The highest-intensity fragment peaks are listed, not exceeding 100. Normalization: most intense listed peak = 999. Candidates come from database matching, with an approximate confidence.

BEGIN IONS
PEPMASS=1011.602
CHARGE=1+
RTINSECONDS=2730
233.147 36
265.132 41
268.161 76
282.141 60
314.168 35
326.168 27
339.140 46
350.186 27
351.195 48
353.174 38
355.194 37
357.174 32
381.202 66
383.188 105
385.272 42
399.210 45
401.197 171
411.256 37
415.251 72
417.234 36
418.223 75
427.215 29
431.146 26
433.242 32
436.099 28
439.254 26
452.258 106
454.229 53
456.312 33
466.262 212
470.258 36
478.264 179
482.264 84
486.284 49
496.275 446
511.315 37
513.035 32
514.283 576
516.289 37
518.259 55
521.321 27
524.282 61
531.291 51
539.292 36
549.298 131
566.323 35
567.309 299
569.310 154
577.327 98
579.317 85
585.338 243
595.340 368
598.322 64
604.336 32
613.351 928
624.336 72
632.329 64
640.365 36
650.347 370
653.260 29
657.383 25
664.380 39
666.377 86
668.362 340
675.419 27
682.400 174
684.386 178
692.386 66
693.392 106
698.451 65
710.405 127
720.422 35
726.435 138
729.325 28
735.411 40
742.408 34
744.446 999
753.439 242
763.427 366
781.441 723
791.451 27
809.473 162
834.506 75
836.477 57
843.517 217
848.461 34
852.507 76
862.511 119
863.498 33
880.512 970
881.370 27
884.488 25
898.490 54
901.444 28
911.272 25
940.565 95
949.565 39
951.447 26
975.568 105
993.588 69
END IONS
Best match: APVPTTTLVL (secure)
Chemical formula: C47H82N10O14 | Calculated mass: 1010.6012 Da | Cleavages seen: 8 of 9 | From protein: Protein SON (SON, P18583) | Position in protein: 248-257 | Protein's organism: Homo sapiens | Observed mass: 1010.595 Da
Annotated peaks: 744.446 = y7, 880.512 = b9, 613.351 = internal PTTTLV, 781.441 = b8, 514.283 = internal PTTTL, 496.275 = internal PVPTT, 650.347 = b7-H2O, 763.427 = b8-H2O, 668.362 = b7, 567.309 = b6, 753.439 = a8, 843.517 = y8, 466.262 = b5, 401.197 = internal PTTT, 726.435 = y7-H2O, 549.298 = b6-H2O, 862.511 = b9-H2O, 940.565 = y9, 268.161 = b3, 852.507 = a9, 415.251 = internal TTLV, 993.588 = prec-H2O, 417.234 = internal TTTL, 640.365 = a7

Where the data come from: The specimen is from Homo sapiens. Which protease was used? None; the peptides were measured undigested. MS used: Bruker Daltonics timsTOF series.